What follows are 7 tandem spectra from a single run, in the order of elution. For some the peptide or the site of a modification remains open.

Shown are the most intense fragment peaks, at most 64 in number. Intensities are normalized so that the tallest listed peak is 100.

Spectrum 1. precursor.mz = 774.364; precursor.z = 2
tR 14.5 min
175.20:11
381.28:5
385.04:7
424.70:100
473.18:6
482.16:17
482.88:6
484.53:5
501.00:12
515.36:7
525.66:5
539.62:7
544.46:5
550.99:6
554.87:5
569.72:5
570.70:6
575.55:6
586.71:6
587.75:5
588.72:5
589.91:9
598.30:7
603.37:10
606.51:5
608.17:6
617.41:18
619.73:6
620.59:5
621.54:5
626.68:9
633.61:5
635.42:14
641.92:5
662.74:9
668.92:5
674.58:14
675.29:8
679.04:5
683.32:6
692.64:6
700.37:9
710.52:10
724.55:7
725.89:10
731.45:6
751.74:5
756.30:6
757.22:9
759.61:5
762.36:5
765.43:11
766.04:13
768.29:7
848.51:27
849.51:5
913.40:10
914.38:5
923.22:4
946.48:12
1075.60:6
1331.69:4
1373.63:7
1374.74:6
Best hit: AQNAAEN(+0.98)GRPYAER
Confidence in the match: 99%
Mods: deamidation on N7; Chemical formula: C63H98N22O24; Backbone bonds with an ion: 5 of 13; Protein match: ATP synthase gamma chain (atpG, A9W2R2); Species: Methylorubrum extorquens
Annotation:
175.20:11 y1
381.28:5 ?
385.04:7 ?
424.70:100 y7++
473.18:6 ?
482.16:17 y8++
482.88:6 ?
484.53:5 ?
501.00:12 ?
515.36:7 ?
525.66:5 ?
539.62:7 ?
544.46:5 ?
550.99:6 ?
554.87:5 ?
569.72:5 ?
570.70:6 ?
575.55:6 ?
586.71:6 ?
587.75:5 ?
588.72:5 ?
589.91:9 ?
598.30:7 ?
603.37:10 ?
606.51:5 ?
608.17:6 ?
617.41:18 y5-H2O
619.73:6 ?
620.59:5 ?
621.54:5 ?
626.68:9 ?
633.61:5 ?
635.42:14 y5
641.92:5 ?
662.74:9 ?
668.92:5 ?
674.58:14 ?
675.29:8 y12++
679.04:5 ?
683.32:6 b7-NH3
692.64:6 ?
700.37:9 b7
710.52:10 ?
724.55:7 ?
725.89:10 ?
731.45:6 ?
751.74:5 ?
756.30:6 ?
757.22:9 ?
759.61:5 ?
762.36:5 ?
765.43:11 parent-H2O++
766.04:13 ?
768.29:7 ?
848.51:27 y7
849.51:5 y7 iso1
913.40:10 b9
914.38:5 b9 iso1
923.22:4 ?
946.48:12 y8-NH3
1075.60:6 y9-NH3
1331.69:4 y12-NH3
1373.63:7 b13
1374.74:6 b13 iso1

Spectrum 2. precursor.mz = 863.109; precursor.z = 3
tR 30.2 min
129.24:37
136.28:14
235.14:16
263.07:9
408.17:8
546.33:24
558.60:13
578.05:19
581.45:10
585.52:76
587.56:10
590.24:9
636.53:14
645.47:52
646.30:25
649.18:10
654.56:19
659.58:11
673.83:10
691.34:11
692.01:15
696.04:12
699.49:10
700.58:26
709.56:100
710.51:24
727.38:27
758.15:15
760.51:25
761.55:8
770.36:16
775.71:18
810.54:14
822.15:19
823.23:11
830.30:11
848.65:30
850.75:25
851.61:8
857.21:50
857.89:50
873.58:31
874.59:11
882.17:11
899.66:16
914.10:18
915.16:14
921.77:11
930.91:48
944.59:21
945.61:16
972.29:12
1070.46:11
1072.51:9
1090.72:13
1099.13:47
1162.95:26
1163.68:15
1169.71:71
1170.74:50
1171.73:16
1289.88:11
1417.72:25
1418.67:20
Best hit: VYKGAAHPHEAQQ(+0.98)PQALDVGSLNR
Confidence in the match: 45%
Not ruled out: VYKGAAHPHEAQ(+0.98)QPQALDVGSLNR (confidence 35%); VYKGAAHPHEAQQPQ(+0.98)ALDVGSLNR (confidence 10%); VYKGAAHPHEAQQPQALDVGSLNR selected as M+1 (confidence 5%)
Protein match: Large ribosomal subunit protein uL13 (rplM, A9W605); Species: Methylorubrum extorquens
Annotation under the best match:
129.24:37 ?
136.28:14 immonium Y
235.14:16 a2
263.07:9 b2
408.17:8 ?
546.33:24 y5
558.60:13 ?
578.05:19 ?
581.45:10 b11++
585.52:76 y11++
587.56:10 ?
590.24:9 ?
636.53:14 b12-H2O++
645.47:52 y6
646.30:25 y6 iso1
649.18:10 ?
654.56:19 ?
659.58:11 ?
673.83:10 ?
691.34:11 ?
692.01:15 ?
696.04:12 ?
699.49:10 a7
700.58:26 ?
709.56:100 ?
710.51:24 ?
727.38:27 b7
758.15:15 ?
760.51:25 y7
761.55:8 y7 iso1
770.36:16 ?
775.71:18 ?
810.54:14 ?
822.15:19 ?
823.23:11 ?
830.30:11 y23+++
848.65:30 ?
850.75:25 ?
851.61:8 ?
857.21:50 parent-H2O+++
857.89:50 b16++
873.58:31 y8
874.59:11 y8 iso1
882.17:11 ?
899.66:16 ?
914.10:18 ?
915.16:14 ?
921.77:11 ?
930.91:48 y17++
944.59:21 y9
945.61:16 y9 iso1
972.29:12 b18++
1070.46:11 y20++
1072.51:9 y10 or b10-H2O
1090.72:13 ?
1099.13:47 y21++
1162.95:26 ?
1163.68:15 ?
1169.71:71 y11
1170.74:50 y11 iso1
1171.73:16 ?
1289.88:11 ?
1417.72:25 ?
1418.67:20 ?

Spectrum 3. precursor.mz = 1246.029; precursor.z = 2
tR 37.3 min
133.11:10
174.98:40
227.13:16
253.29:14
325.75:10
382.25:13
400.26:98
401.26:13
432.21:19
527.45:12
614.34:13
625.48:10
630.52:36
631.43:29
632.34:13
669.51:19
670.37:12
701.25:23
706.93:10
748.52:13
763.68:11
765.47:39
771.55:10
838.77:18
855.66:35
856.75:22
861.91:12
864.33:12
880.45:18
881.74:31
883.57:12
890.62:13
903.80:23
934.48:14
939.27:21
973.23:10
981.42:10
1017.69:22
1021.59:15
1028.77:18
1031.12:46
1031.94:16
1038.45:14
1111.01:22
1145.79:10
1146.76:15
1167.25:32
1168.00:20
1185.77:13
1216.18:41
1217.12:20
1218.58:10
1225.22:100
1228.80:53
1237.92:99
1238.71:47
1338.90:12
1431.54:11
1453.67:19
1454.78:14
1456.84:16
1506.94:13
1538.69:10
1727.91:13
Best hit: unassigned

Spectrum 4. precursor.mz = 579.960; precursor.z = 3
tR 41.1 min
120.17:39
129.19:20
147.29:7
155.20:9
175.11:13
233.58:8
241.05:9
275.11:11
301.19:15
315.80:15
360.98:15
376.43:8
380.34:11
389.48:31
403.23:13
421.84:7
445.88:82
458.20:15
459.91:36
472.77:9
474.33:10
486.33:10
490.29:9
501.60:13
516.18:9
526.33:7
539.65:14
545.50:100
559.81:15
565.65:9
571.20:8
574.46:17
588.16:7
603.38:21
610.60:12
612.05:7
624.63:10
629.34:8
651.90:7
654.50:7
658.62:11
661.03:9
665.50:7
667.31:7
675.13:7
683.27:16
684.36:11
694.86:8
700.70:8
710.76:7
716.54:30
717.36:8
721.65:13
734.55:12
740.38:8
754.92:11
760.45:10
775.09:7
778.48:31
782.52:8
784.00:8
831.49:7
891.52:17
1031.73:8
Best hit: K(+43.01)EEAQAFLGTTEDKK
Confidence in the match: 50%
Not ruled out: (+43.01)-KEEAQAFLGTTEDKK (confidence 35%)
The site of the modification is ambiguous.
Annotation under the best match:
120.17:39 immonium F
129.19:20 y1-H2O
147.29:7 y1
155.20:9 ?
175.11:13 ?
233.58:8 ?
241.05:9 ?
275.11:11 y2
301.19:15 b2
315.80:15 ?
360.98:15 ?
376.43:8 ?
380.34:11 ?
389.48:31 y7++
403.23:13 ?
421.84:7 ?
445.88:82 y8++
458.20:15 ?
459.91:36 ?
472.77:9 ?
474.33:10 ?
486.33:10 ?
490.29:9 ?
501.60:13 ?
516.18:9 ?
526.33:7 ?
539.65:14 ?
545.50:100 ?
559.81:15 b10++
565.65:9 ?
571.20:8 ?
574.46:17 ?
588.16:7 ?
603.38:21 y5-NH3
610.60:12 b11++ or y11-H2O++
612.05:7 ?
624.63:10 ?
629.34:8 b5
651.90:7 ?
654.50:7 ?
658.62:11 ?
661.03:9 ?
665.50:7 ?
667.31:7 ?
675.13:7 b12++
683.27:16 b6-NH3
684.36:11 ?
694.86:8 ?
700.70:8 ?
710.76:7 ?
716.54:30 ?
717.36:8 ?
721.65:13 y6
734.55:12 ?
740.38:8 ?
754.92:11 ?
760.45:10 ?
775.09:7 y14-H2O++
778.48:31 y7
782.52:8 ?
784.00:8 y14++
831.49:7 ?
891.52:17 y8
1031.73:8 ?

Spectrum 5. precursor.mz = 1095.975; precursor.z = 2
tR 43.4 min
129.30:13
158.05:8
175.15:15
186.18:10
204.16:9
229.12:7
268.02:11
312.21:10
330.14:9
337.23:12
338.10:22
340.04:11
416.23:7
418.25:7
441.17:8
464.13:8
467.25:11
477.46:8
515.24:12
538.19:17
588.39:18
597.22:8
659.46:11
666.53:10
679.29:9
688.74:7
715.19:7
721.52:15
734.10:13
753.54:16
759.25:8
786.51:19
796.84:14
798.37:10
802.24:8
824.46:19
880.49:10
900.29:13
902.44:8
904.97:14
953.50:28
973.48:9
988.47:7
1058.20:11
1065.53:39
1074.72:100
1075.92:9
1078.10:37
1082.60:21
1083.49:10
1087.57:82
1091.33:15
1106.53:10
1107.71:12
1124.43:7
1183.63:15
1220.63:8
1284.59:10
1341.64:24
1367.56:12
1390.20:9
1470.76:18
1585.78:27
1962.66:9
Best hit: (+43.01)-GKTFEDEGTTEEASQAEYR
Confidence in the match: 80%
Not ruled out: GK(+43.01)TFEDEGTTEEASQAEYR (confidence 10%)
The site of the modification is ambiguous.
Protein match: Trigger factor (tig, A9W5F4); Species: Methylorubrum extorquens
Annotation under the best match:
129.30:13 ?
158.05:8 y1-NH3
175.15:15 y1
186.18:10 ?
204.16:9 ?
229.12:7 b2
268.02:11 ?
312.21:10 b3-H2O
330.14:9 b3
337.23:12 ?
338.10:22 ?
340.04:11 ?
416.23:7 ?
418.25:7 ?
441.17:8 ?
464.13:8 ?
467.25:11 y3
477.46:8 b4
515.24:12 ?
538.19:17 ?
588.39:18 b5-H2O
597.22:8 ?
659.46:11 ?
666.53:10 y5
679.29:9 ?
688.74:7 ?
715.19:7 ?
721.52:15 b6
734.10:13 ?
753.54:16 y6
759.25:8 ?
786.51:19 ?
796.84:14 ?
798.37:10 ?
802.24:8 ?
824.46:19 y7
880.49:10 ?
900.29:13 ?
902.44:8 ?
904.97:14 ?
953.50:28 y8
973.48:9 ?
988.47:7 ?
1058.20:11 ?
1065.53:39 y9-NH3
1074.72:100 ?
1075.92:9 ?
1078.10:37 ?
1082.60:21 y9
1083.49:10 y9 iso1
1087.57:82 ?
1091.33:15 ?
1106.53:10 ?
1107.71:12 ?
1124.43:7 ?
1183.63:15 y10
1220.63:8 b11-H2O
1284.59:10 y11
1341.64:24 y12
1367.56:12 b12
1390.20:9 ?
1470.76:18 y13
1585.78:27 y14
1962.66:9 ?

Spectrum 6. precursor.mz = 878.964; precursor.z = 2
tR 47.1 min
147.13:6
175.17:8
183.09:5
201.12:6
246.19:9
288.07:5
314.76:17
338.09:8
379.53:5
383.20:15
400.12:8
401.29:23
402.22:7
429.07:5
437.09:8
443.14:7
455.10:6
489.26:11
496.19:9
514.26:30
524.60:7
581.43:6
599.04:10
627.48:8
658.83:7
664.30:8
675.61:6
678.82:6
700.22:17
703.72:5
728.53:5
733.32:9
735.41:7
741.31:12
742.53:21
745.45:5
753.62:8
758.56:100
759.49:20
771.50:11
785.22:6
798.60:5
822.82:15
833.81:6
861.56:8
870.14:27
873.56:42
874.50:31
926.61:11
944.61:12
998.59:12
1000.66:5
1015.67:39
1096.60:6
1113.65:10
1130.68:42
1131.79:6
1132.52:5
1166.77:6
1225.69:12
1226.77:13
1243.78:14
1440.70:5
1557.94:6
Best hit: LSAELLDAAN(+0.98)NRGNAVK
Confidence in the match: 90%
Not ruled out: LSAELLDAANNRGN(+0.98)AVK (confidence 10%)
The site of the modification is ambiguous.
Mods: deamidation on N10; Chemical formula: C73H125N23O27; Backbone bonds with an ion: 13 of 16; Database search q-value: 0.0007; Protein match: Small ribosomal subunit protein uS7 (rpsG, A9W4P7); Species: Methylorubrum extorquens
Annotation under the best match:
147.13:6 y1
175.17:8 ?
183.09:5 b2-H2O
201.12:6 b2
246.19:9 y2
288.07:5 ?
314.76:17 ?
338.09:8 ?
379.53:5 ?
383.20:15 b4-H2O
400.12:8 ?
401.29:23 b4
402.22:7 b4 iso1
429.07:5 ?
437.09:8 ?
443.14:7 ?
455.10:6 ?
489.26:11 ?
496.19:9 ?
514.26:30 b5
524.60:7 ?
581.43:6 ?
599.04:10 ?
627.48:8 b6
658.83:7 ?
664.30:8 ?
675.61:6 ?
678.82:6 ?
700.22:17 ?
703.72:5 ?
728.53:5 ?
733.32:9 ?
735.41:7 ?
741.31:12 ?
742.53:21 b7
745.45:5 ?
753.62:8 ?
758.56:100 y7
759.49:20 y7 iso1
771.50:11 ?
785.22:6 ?
798.60:5 ?
822.82:15 y16++
833.81:6 ?
861.56:8 ?
870.14:27 parent-H2O++
873.56:42 y8
874.50:31 ?
926.61:11 y9-H2O
944.61:12 y9
998.59:12 y10-NH3
1000.66:5 ?
1015.67:39 y10
1096.60:6 b11-NH3
1113.65:10 b11
1130.68:42 y11
1131.79:6 y11 iso1
1132.52:5 ?
1166.77:6 ?
1225.69:12 y12-H2O
1226.77:13 y12-NH3
1243.78:14 y12
1440.70:5 b14
1557.94:6 ?

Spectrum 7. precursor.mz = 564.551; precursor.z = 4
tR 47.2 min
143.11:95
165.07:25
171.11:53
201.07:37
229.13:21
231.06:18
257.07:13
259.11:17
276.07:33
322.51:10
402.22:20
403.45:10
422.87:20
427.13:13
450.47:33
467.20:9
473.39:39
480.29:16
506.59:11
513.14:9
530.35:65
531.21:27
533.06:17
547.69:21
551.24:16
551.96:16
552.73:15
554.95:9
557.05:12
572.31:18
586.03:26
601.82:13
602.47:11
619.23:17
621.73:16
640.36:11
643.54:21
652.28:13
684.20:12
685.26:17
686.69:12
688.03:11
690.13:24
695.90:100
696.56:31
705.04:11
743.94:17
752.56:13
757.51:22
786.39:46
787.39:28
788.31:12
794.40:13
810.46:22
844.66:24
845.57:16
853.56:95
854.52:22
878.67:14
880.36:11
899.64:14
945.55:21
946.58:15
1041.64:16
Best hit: AVMVVHN(+0.98)ETATGVTSNIGAVRK
Confidence in the match: 70%
Not ruled out: AVMVVHNETATGVTSN(+0.98)IGAVRK (confidence 5%)
The site of the modification is ambiguous.
Annotation under the best match:
143.11:95 a2
165.07:25 ?
171.11:53 b2
201.07:37 ?
229.13:21 ?
231.06:18 ?
257.07:13 ?
259.11:17 ?
276.07:33 ?
322.51:10 ?
402.22:20 y3
403.45:10 ?
422.87:20 y8++
427.13:13 ?
450.47:33 ?
467.20:9 ?
473.39:39 y4
480.29:16 ?
506.59:11 ?
513.14:9 ?
530.35:65 y5
531.21:27 y5 iso1
533.06:17 ?
547.69:21 ?
551.24:16 ?
551.96:16 ?
552.73:15 ?
554.95:9 ?
557.05:12 ?
572.31:18 ?
586.03:26 ?
601.82:13 y12++
602.47:11 ?
619.23:17 ?
621.73:16 ?
640.36:11 ?
643.54:21 y6
652.28:13 ?
684.20:12 ?
685.26:17 ?
686.69:12 ?
688.03:11 y14++
690.13:24 ?
695.90:100 y20+++
696.56:31 ?
705.04:11 ?
743.94:17 ?
752.56:13 y15++
757.51:22 y7
786.39:46 ?
787.39:28 ?
788.31:12 ?
794.40:13 ?
810.46:22 ?
844.66:24 y8
845.57:16 y8 iso1
853.56:95 ?
854.52:22 ?
878.67:14 y17++
880.36:11 ?
899.64:14 ?
945.55:21 y9
946.58:15 y9 iso1
1041.64:16 ?

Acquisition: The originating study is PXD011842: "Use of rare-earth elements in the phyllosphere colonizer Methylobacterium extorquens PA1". Species of origin: Methylorubrum extorquens PA1. Digest: trypsin. The peptide ions were fragmented by HCD; the mass spectrometer was Orbitrap Fusion. Low-resolution MS/MS; allow 0.5 m/z on fragment masses.